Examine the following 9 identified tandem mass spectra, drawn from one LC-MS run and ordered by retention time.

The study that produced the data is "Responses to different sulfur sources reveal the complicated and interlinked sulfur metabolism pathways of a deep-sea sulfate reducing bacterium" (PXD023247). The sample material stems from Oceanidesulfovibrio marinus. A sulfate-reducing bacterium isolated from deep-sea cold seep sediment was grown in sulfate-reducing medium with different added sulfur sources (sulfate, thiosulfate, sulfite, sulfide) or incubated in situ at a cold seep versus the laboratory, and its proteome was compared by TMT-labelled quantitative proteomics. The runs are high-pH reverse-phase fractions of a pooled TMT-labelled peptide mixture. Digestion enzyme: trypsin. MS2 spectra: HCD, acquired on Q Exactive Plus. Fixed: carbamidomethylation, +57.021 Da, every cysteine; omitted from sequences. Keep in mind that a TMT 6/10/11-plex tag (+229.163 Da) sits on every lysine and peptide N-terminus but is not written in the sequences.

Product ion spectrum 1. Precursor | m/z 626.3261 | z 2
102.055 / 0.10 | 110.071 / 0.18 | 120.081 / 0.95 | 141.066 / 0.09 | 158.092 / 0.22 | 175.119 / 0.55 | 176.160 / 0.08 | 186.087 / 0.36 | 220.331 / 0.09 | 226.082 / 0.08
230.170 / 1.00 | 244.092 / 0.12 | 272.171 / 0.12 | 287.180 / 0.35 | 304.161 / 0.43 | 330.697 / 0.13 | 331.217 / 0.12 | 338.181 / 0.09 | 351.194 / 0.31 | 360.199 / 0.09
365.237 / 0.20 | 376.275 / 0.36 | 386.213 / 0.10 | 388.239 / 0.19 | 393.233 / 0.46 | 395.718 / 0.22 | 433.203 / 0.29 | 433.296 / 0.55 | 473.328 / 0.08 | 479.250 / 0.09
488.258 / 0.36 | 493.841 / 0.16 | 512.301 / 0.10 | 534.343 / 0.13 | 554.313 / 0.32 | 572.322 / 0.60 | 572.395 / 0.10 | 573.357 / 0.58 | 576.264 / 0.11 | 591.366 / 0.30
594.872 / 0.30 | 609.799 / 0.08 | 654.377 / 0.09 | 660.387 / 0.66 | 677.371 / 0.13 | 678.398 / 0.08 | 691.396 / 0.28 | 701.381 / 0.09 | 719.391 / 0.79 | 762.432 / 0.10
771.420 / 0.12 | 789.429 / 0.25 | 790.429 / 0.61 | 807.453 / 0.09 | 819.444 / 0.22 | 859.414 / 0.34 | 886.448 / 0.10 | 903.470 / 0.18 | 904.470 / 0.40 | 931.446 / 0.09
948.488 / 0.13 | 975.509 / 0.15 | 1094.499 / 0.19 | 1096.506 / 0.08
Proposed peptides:
* YPLTDEER - firm, 99%
Modified residues: only the fixed ones
Share of listed intensity explained: 24%
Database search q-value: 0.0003
Precursor neutral mass: 1250.638 Da
Order taken from the database: P2-D5
Annotated peaks:
230.170 → tag ion
175.119 → y1
393.233 → b1
304.161 → y2
859.414 → y7
433.203 → y3
158.092 → y1-17
819.444 → b5
365.237 → a1
948.488 → b6
102.055 → imm E

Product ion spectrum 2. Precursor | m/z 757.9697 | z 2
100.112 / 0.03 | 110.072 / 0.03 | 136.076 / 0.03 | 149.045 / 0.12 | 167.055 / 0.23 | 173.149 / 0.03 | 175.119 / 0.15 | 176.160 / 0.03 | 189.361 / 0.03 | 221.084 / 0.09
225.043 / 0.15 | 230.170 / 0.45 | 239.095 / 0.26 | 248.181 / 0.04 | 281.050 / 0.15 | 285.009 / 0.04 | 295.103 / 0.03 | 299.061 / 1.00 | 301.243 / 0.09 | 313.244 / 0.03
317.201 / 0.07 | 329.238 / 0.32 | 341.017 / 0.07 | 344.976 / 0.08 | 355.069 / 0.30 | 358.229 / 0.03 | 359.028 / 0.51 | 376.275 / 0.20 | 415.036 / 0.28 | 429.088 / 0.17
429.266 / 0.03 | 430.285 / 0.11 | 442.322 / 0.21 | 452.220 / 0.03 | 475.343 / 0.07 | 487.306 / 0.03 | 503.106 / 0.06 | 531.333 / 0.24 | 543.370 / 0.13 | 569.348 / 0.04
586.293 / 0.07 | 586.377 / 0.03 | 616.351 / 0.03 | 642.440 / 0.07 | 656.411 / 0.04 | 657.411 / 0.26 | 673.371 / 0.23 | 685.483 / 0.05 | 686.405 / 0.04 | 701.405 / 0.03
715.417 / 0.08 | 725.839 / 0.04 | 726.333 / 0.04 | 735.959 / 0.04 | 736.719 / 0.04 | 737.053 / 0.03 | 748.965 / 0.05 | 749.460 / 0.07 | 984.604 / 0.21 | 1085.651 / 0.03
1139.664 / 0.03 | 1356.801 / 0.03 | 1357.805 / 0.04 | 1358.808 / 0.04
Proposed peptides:
* SLTPGQQVVK - good, 90%
Modified residues: only the fixed ones
Share of listed intensity explained: 20%
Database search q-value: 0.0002
Precursor neutral mass: 1513.925 Da
Order taken from the database: P4-V8
Annotated peaks:
230.170 → tag ion
531.333 → b3
984.604 → y7
376.275 → y1
430.285 → b2
475.343 → y2
317.201 → b1
749.460 → prec-17^2
748.965 → prec-18^2
1085.651 → y8
1139.664 → b9

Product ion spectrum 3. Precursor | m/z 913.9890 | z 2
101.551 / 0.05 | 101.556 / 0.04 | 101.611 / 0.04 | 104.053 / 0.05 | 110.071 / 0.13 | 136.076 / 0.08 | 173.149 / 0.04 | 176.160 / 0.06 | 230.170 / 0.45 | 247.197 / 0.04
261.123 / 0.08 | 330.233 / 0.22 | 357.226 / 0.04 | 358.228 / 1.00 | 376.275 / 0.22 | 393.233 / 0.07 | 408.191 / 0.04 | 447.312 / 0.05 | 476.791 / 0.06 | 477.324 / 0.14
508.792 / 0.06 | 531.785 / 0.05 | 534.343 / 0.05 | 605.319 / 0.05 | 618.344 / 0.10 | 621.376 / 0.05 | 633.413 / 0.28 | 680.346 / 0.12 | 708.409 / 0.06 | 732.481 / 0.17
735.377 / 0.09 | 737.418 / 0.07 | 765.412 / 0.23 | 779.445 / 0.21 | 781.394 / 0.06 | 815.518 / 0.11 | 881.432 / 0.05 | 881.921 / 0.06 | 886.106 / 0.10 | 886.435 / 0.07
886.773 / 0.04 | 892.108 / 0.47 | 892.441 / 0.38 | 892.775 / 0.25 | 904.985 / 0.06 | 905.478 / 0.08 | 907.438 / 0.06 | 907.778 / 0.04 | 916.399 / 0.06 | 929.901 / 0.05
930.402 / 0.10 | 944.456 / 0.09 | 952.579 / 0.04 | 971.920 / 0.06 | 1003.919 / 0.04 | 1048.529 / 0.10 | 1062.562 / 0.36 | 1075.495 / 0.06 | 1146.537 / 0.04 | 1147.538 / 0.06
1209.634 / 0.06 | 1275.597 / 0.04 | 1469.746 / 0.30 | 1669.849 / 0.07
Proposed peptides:
* QPYFPADASSSAK - firm, 99%
Modified residues: only the fixed ones
Share of listed intensity explained: 52%
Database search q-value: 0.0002
Precursor neutral mass: 1825.963 Da
Order taken from the database: P2-Y3, P5-D7
Annotated peaks:
358.228 → b1
230.170 → tag ion
1062.562 → y9
1469.746 → y12
765.412 → b4
330.233 → a1
376.275 → y1
779.445 → y6
618.344 → b3
1048.529 → b7
735.377 → y12^2
905.478 → prec-17^2
261.123 → internal PY
136.076 → imm Y
737.418 → a4
1209.634 → y10
904.985 → prec-18^2
708.409 → y5
621.376 → y4
534.343 → y3
447.312 → y2
531.785 → y9^2
605.319 → y10^2
408.191 → internal PYF

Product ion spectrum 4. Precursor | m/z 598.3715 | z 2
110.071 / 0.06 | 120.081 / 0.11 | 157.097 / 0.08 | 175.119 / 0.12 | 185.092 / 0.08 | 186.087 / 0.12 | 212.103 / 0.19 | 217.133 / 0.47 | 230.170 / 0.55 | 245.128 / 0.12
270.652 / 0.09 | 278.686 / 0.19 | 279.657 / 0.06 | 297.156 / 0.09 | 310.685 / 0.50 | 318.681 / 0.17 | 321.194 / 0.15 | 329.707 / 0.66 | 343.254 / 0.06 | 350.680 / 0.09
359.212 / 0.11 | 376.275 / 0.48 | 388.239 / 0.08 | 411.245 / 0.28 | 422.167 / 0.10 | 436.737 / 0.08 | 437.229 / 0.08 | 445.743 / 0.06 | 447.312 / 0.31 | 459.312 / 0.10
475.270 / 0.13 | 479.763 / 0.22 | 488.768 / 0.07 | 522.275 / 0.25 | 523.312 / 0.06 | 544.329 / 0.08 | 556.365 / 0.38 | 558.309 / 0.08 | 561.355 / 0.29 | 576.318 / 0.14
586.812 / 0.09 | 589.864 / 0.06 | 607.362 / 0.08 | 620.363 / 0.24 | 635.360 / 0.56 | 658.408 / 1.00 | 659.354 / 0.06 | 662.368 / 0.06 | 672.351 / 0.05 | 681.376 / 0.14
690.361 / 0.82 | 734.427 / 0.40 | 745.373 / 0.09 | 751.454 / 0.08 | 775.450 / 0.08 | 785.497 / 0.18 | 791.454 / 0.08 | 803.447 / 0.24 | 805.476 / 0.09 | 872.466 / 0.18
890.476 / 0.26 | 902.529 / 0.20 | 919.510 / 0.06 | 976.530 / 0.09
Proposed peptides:
* ITILDHVR - good, 85%
* another sequence or form - speculative, 15%
Modified residues: only the fixed ones
Share of listed intensity explained: 14%
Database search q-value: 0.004
Precursor neutral mass: 1194.728 Da
Order taken from the database: T2-D5, H6-V7
Annotated peaks:
230.170 → tag ion
734.427 → y6-18
411.245 → y3
785.497 → b5
175.119 → y1
343.254 → b1
589.864 → prec-17^2
110.071 → imm H

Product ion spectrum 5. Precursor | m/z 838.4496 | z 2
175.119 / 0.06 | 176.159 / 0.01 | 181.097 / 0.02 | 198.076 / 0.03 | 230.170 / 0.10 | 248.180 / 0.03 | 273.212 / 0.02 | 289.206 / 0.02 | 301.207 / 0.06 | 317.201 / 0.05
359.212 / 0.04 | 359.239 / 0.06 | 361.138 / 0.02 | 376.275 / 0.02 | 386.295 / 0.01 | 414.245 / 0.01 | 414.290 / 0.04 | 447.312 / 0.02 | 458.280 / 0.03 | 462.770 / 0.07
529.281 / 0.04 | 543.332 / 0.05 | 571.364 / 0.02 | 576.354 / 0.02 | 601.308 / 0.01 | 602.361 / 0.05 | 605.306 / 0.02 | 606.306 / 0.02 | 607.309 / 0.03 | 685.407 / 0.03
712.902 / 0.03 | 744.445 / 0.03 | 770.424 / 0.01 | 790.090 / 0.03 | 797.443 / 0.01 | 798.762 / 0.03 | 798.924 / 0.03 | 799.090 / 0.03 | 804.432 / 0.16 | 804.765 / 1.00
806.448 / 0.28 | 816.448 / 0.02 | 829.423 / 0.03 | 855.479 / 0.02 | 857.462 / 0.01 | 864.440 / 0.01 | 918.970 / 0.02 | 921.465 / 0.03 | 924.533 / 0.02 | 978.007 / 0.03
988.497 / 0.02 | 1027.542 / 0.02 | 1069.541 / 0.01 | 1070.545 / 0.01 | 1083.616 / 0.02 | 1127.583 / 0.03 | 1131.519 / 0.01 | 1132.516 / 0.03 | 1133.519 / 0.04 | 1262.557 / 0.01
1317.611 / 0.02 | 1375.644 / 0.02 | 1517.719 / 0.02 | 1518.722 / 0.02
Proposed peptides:
* SPDLAVM[+15.9949]DGTVGLR - good, 90%
Modified residues: oxidation on M7
Share of listed intensity explained: 20%
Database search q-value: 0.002
Precursor neutral mass: 1674.885 Da
Order taken from the database: P2-D3, L4-D8, G9-L13
Annotated peaks:
806.448 → prec-64^2
230.170 → tag ion
175.119 → y1
602.361 → y6
317.201 → b1
529.281 → b3
289.206 → a1
1083.616 → y11-64

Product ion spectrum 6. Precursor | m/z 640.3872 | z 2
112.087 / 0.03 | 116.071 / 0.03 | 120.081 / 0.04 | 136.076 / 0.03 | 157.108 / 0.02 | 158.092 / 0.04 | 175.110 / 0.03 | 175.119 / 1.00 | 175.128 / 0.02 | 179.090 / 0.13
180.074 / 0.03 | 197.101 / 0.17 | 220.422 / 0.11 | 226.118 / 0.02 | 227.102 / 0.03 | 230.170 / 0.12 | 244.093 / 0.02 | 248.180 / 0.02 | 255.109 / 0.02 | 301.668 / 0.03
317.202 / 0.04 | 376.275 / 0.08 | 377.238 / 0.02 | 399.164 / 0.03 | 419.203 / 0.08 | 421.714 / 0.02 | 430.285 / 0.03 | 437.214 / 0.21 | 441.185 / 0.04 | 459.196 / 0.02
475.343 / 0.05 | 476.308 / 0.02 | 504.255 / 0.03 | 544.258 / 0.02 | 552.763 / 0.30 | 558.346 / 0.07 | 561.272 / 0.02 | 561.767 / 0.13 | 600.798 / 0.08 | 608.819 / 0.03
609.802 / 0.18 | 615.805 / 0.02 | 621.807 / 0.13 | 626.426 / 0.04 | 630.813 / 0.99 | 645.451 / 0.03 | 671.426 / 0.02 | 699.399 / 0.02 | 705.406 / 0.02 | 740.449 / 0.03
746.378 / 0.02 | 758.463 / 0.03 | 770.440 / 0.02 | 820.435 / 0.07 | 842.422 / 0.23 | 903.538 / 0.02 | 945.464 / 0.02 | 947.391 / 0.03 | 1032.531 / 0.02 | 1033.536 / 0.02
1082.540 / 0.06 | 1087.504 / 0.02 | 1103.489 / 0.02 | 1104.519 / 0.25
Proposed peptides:
* FVVVDDK - good, 90%
Modified residues: only the fixed ones
Share of listed intensity explained: 6%
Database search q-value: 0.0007
Precursor neutral mass: 1278.760 Da
Order taken from the database: V4-D6
Annotated peaks:
230.170 → tag ion
376.275 → y1
120.081 → imm F
476.308 → b2
377.238 → b1
903.538 → y6
705.406 → y4

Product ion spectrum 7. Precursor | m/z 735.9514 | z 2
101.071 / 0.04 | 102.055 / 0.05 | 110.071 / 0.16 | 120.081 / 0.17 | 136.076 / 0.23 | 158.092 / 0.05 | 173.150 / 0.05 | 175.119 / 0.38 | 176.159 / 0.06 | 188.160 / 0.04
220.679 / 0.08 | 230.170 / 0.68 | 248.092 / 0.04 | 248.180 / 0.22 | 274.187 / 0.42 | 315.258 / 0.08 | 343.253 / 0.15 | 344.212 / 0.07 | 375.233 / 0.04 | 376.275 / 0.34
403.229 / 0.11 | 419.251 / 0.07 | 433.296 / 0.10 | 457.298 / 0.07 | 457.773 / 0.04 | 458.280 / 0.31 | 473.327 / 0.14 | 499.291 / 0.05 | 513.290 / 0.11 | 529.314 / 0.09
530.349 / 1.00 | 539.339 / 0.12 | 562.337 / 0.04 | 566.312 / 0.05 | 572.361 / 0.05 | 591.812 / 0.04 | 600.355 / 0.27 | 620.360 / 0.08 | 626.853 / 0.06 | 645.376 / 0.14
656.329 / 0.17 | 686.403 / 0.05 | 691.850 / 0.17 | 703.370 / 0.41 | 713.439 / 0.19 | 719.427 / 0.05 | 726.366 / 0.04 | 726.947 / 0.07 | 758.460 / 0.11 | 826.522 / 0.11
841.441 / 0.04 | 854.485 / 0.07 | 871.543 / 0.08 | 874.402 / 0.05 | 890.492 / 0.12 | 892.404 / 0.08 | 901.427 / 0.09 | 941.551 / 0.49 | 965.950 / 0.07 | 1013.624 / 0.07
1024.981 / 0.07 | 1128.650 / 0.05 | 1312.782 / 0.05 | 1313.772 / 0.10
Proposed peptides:
* LDAAIIDGPK - firm, 99%
Modified residues: only the fixed ones
Share of listed intensity explained: 49%
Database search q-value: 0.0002
Precursor neutral mass: 1469.888 Da
Order taken from the database: none
Annotated peaks:
530.349 → y3
230.170 → tag ion
941.551 → b7
376.275 → y1
458.280 → b2
600.355 → b4
713.439 → b5
343.253 → b1
473.327 → y2
645.376 → y4
758.460 → y5
826.522 → b6
529.314 → b3
315.258 → a1
871.543 → y6
726.947 → prec-18^2
1013.624 → y8
1128.650 → y9
572.361 → a4

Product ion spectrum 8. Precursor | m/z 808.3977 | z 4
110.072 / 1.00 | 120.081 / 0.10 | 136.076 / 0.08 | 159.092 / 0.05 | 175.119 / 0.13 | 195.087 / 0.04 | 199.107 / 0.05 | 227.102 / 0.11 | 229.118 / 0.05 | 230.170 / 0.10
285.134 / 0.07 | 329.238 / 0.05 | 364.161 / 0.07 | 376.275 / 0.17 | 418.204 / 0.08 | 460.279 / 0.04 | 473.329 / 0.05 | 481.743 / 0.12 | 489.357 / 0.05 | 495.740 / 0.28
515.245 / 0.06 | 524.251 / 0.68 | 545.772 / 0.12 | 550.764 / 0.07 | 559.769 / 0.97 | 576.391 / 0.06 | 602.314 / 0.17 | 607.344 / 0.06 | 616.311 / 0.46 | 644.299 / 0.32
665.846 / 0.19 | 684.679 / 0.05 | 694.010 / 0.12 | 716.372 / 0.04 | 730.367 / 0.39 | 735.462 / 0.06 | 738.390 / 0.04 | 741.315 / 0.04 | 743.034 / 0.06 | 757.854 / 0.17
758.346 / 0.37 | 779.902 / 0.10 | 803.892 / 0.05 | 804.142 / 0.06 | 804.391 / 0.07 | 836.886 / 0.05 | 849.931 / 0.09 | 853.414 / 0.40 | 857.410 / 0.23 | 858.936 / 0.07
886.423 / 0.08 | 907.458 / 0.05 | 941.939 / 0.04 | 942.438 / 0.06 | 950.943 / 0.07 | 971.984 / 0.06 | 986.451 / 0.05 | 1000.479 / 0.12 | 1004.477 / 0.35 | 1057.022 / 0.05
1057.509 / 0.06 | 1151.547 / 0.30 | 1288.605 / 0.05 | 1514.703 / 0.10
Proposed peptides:
* VMFMDHGAIVEVGTPEHFFVNPENER - firm, 99%
Modified residues: only the fixed ones
Share of listed intensity explained: 88%
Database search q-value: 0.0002
Precursor neutral mass: 3229.562 Da
Order taken from the database: G13-T14, P22-E23, N24-E25
Annotated peaks:
110.072 → imm H
559.769 → b8^2
524.251 → b7^2
616.311 → b9^2
853.414 → b5
730.367 → b11^2
758.346 → y6
1004.477 → y8
644.299 → y5
1151.547 → y9
495.740 → b6^2
857.410 → y7
665.846 → b10^2
757.854 → y12^2
175.119 → y1
1000.479 → y17^2
694.010 → b17^3
227.102 → internal PE
230.170 → tag ion
1514.703 → y12
779.902 → b12^2
120.081 → imm F
849.931 → b14-18^2
418.204 → y3
886.423 → y15^2
285.134 → internal HF
804.391 → prec-17^4 isotope
364.161 → internal PEH
858.936 → b14^2
950.943 → y16^2
550.764 → b8-18^2
804.142 → prec-17^4
971.984 → b16^2
743.034 → b18^3
942.438 → y16-17^2
607.344 → b3
515.245 → b7-18^2
1057.022 → y18^2
199.107 → internal TP
329.238 → b1
229.118 → internal VE
1288.605 → y10
803.892 → prec-18^4
836.886 → y14^2
907.458 → b15^2
941.939 → y16-18^2
195.087 → internal HG
738.390 → b4
741.315 → y6-17
460.279 → b2

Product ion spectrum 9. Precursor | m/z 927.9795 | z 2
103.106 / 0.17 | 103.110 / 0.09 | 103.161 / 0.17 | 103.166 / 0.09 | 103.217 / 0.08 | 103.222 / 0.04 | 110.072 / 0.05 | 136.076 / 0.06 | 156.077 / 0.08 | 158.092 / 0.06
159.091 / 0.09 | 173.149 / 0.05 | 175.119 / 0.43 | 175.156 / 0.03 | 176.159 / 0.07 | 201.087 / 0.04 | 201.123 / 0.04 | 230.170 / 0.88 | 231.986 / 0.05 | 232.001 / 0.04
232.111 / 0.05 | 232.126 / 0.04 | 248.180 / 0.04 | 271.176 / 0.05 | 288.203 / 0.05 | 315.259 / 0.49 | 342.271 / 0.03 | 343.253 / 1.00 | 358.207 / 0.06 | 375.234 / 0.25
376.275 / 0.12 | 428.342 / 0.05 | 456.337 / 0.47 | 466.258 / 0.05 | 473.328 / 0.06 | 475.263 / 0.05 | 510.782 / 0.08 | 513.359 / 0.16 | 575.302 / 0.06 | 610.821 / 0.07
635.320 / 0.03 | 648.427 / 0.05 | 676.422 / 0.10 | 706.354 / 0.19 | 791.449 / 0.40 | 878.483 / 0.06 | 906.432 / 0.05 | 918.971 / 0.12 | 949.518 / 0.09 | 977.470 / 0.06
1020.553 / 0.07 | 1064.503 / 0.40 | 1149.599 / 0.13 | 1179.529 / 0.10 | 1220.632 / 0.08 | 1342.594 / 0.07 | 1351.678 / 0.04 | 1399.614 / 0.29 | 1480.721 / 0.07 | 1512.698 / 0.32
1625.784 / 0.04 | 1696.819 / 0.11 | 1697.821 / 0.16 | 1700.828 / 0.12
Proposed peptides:
* ILGYDSAAEAMESLR - firm, 99%
Modified residues: only the fixed ones
Share of listed intensity explained: 76%
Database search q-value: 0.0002
Precursor neutral mass: 1853.944 Da
Order taken from the database: none
Annotated peaks:
343.253 → b1
230.170 → tag ion
315.259 → a1
456.337 → b2
175.119 → y1
791.449 → b5
1064.503 → y10
1512.698 → y14
1399.614 → y13
375.234 → y3
706.354 → y6
513.359 → b3
1149.599 → b9
918.971 → prec-18^2
676.422 → b4
1179.529 → y11
949.518 → b7
1220.632 → b10
1020.553 → b8
1480.721 → b12
1342.594 → y12
136.076 → imm Y
158.092 → y1-17
358.207 → y3-17
878.483 → b6
977.470 → y9
271.176 → y2-17
288.203 → y2
648.427 → a4
428.342 → a2
906.432 → y8
201.123 → internal SL
201.087 → internal AE
1351.678 → b11
635.320 → y5